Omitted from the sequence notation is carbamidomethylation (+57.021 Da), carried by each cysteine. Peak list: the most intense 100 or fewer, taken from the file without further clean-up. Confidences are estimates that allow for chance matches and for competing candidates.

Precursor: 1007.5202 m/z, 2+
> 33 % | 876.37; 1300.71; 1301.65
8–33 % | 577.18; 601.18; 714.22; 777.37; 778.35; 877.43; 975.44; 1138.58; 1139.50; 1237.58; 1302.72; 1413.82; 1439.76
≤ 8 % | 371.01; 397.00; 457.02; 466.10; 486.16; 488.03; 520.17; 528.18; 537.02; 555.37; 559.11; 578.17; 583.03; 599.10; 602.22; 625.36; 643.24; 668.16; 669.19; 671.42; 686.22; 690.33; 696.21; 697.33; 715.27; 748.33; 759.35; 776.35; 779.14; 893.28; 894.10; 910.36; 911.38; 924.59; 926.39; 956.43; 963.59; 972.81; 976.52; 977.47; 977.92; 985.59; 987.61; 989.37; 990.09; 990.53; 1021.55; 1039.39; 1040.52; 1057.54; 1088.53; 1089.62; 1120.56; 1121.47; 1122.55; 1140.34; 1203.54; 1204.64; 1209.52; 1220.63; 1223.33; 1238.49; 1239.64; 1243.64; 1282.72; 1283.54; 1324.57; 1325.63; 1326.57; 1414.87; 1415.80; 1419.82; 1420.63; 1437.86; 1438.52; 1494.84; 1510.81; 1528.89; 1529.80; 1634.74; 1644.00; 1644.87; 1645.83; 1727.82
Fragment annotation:
520.17,y6
577.18,y7 +G
690.33,y8 +L
777.37,y9 +S
876.37,y10 +V
975.44,y11 +V
1088.53,y12 +L
1203.54,y13 +D
1300.71,y14 +P
1413.82,y15 +L
1528.89,y16 +D
371.01,b4
486.16,b5 +D
601.18,b6 +D
714.22,b7 +L
926.39,b9 +PD
1039.39,b10 +L
1138.58,b11 +V
1237.58,b12 +V
1324.57,b13 +S
1437.86,b14 +L
1494.84,b15 +G
759.35,y9-H2O
1282.72,y14-H2O
1510.81,y16-H2O
696.21,b7-H2O
1021.55,b10-H2O
1120.56,b11-H2O
1419.82,b14-H2O
1634.74,b17-H2O
686.22,a7
578.17,y7 isotope
602.22,b6 isotope
697.33,b7-H2O isotope
715.27,b7 isotope
778.35,y9 isotope
877.43,y10 isotope
976.52,y11 isotope
1040.52,b10 isotope
1089.62,y12 isotope
1139.50,b11 isotope
1238.49,b12 isotope
1301.65,y14 isotope
1325.63,b13 isotope
1414.87,y15 isotope
1529.80,y16 isotope
Call: LDAADDLPDLVVSLGSAGSAK - 99%
Mods: none; Theoretical neutral mass: 2013.0266 Da; Precursor mass error: -0.4 ppm; Intensity explained: 70%; Bond coverage: 12 of 20; Measured neutral mass: 2013.026 Da

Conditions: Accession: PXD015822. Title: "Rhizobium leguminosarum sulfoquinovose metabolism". The sample was sourced from Rhizobium cf. leguminosarum. The study examines how Rhizobium leguminosarum metabolises sulfoquinovose by comparing whole-cell proteomes of cultures grown with and without sulfoquinovose. Five biological replicates per growth condition were analysed by label-free quantification. Experimental condition: material: whole cell lysate; treatment: sulfoquinovose. Proteolysis was carried out with trypsin. Fragment spectra were generated by CID and measured on LTQ Orbitrap Elite. Low-resolution MS/MS; allow 0.5 m/z on fragment masses.